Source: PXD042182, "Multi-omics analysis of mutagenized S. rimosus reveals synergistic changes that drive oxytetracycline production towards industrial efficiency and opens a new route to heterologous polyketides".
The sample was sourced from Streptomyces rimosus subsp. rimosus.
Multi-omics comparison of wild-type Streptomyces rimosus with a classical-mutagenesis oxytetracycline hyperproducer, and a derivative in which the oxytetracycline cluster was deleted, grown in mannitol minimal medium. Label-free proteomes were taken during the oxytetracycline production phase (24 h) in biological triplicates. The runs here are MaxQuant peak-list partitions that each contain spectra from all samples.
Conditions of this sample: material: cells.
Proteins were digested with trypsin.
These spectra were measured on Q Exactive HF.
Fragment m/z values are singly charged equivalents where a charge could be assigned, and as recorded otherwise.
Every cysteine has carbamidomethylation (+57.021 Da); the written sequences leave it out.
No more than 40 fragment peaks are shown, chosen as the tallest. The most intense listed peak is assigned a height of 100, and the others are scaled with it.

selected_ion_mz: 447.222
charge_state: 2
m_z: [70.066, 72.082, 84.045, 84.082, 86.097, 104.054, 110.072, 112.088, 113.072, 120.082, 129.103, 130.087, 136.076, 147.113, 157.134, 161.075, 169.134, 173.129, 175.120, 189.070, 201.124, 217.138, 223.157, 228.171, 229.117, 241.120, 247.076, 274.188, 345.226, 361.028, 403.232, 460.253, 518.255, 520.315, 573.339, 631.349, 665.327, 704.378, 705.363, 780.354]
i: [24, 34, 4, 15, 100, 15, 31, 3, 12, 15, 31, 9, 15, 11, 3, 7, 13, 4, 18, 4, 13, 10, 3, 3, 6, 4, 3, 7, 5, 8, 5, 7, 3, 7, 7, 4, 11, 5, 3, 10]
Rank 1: IDFDEVR [99%]
Modified residues: none
Molecular formula: C39H60N10O14
Monoisotopic mass: 892.4290 Da
Cleavages seen: 6 of 6
From protein: Serine hydroxymethyltransferase (glyA3, A0ABY3YZP1)
Neutral mass: 892.429 Da
Order not shown by the fragments: none
Fragment annotation: 72.082 [imm. V] | 84.045 [imm. E-H2O] | 86.097 [imm. L/I] | 112.088 [imm. R-NH3] | 120.082 [imm. F] | 175.120 [y(1)] | 201.124 [a(2)] | 229.117 [b(2)] | 274.188 [y(2)] | 403.232 [y(3)] | 518.255 [y(4)] | 665.327 [y(5)] | 780.354 [y(6)]